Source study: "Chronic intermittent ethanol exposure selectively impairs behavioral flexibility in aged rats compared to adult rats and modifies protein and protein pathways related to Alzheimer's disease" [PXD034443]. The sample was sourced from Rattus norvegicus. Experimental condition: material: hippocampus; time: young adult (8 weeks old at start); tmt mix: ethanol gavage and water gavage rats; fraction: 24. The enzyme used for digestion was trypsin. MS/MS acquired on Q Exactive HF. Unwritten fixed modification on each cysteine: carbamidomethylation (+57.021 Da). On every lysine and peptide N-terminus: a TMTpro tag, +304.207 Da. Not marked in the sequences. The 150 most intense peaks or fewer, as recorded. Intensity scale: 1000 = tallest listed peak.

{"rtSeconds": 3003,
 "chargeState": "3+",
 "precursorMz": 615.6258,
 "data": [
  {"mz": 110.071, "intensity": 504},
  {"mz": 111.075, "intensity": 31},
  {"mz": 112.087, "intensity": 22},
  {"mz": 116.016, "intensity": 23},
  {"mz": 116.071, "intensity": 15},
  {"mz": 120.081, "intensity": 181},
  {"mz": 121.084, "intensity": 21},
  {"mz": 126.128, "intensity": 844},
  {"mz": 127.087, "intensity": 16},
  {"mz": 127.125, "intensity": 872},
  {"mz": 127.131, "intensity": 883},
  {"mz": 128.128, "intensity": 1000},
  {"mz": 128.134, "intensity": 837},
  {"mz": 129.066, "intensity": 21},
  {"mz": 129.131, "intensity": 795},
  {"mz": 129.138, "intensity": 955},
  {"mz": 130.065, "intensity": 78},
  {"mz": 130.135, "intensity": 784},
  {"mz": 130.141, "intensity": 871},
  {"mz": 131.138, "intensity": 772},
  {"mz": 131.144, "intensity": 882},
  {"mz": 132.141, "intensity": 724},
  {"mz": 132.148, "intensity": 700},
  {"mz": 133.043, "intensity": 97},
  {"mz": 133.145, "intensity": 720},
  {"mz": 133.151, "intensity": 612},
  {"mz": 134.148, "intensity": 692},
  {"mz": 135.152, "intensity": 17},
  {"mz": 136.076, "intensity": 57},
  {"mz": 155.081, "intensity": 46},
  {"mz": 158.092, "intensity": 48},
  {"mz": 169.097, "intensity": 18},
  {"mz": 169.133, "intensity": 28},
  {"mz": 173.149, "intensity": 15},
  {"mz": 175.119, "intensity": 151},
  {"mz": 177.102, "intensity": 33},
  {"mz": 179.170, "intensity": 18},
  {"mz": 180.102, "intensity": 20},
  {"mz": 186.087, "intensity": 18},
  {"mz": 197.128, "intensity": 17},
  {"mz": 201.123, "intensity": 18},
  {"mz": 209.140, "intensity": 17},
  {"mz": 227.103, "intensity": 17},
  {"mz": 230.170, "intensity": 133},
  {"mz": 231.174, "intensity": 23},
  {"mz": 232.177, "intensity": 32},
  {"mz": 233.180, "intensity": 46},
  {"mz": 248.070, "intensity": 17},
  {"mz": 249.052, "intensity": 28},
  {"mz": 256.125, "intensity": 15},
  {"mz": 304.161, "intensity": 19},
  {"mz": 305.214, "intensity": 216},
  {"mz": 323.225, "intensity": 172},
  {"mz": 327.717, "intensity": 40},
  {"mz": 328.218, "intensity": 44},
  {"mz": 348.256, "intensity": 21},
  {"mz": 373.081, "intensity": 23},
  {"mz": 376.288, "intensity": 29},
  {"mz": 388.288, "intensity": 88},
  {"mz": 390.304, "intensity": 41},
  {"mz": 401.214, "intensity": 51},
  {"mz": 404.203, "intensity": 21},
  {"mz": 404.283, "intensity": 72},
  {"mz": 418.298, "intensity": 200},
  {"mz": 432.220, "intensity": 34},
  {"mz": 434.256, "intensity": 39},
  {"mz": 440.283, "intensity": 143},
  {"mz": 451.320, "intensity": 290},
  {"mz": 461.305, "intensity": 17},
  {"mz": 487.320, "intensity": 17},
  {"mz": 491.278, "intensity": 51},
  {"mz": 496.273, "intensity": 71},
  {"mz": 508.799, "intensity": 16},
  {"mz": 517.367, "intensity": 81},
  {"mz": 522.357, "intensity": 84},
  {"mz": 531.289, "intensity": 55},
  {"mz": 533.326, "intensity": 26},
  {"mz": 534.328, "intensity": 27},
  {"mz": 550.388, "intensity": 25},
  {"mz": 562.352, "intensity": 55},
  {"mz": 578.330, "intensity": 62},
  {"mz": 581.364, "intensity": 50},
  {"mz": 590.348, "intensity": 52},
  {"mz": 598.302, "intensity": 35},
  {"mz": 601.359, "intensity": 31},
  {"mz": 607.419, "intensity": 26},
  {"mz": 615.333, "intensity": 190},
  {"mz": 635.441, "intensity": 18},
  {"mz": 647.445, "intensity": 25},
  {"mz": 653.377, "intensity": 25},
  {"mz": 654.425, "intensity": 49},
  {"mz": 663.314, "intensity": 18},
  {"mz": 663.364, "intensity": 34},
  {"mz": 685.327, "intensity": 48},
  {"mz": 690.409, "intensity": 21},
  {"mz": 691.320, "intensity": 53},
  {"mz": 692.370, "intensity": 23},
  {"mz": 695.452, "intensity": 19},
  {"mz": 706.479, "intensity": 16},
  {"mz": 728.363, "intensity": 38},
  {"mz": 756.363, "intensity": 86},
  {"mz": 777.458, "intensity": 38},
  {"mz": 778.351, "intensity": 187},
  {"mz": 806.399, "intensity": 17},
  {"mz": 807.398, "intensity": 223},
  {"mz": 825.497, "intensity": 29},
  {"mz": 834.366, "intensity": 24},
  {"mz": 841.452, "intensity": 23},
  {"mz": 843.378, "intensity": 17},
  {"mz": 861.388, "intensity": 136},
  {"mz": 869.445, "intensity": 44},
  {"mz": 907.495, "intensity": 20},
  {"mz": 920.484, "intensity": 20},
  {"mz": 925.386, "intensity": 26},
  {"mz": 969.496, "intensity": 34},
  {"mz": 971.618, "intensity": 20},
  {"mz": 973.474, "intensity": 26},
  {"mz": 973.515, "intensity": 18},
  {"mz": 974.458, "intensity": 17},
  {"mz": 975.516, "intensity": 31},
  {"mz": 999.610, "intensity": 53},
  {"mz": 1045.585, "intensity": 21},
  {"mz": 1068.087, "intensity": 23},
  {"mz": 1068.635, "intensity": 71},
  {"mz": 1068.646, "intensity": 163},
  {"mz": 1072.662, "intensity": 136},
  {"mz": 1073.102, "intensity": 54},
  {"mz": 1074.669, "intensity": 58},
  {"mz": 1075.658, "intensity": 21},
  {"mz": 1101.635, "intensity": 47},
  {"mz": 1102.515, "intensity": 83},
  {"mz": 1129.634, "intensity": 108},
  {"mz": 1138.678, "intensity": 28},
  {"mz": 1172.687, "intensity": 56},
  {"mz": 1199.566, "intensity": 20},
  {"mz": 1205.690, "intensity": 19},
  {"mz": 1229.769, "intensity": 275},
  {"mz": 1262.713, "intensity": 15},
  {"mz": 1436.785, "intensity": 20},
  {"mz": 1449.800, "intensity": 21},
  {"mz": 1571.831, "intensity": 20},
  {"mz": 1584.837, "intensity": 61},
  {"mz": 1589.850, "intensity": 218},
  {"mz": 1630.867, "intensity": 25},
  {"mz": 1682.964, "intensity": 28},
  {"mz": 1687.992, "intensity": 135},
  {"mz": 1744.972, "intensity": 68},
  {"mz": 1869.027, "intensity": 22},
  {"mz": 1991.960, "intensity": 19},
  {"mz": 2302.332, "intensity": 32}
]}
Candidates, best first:
1) LCNDLM(ox)SCVQER (very strong, 99%)
Monoisotopic mass: 1843.8551 Da
Precursor error: +0.2 ppm
Cleavages seen: 11 of 11
Protein: Protein kinase C and casein kinase substrate in neurons protein 1 (Pacsin1, Q9Z0W5)
Protein's organism: Rattus norvegicus
Measured neutral mass: 1843.856 Da
Order not shown by the fragments: none
Annotated peaks: Imm-R-NH3 = 112.09, reporter ion = 126.13, reporter ion = 127.13, reporter ion = 127.13, reporter ion = 128.13, reporter ion = 128.13, reporter ion = 129.13, reporter ion = 129.14, reporter ion = 130.14, reporter ion = 130.14, reporter ion = 131.14, reporter ion = 131.14, reporter ion = 132.14, reporter ion = 132.15, Imm-C(cam) = 133.04, reporter ion = 133.15, reporter ion = 133.15, reporter ion = 134.15, reporter ion = 135.15, y1-NH3 = 158.09, y1 = 175.12, y2 = 304.16, intact tag = 305.21, a1 = 390.30, b1 = 418.30, y3 = 432.22, y4 = 531.29, b2 = 578.33, y5 = 691.32, b3 = 692.37, y6 = 778.35, b4 = 807.40, y7-CH4SO = 861.39, b5 = 920.48, y7 = 925.39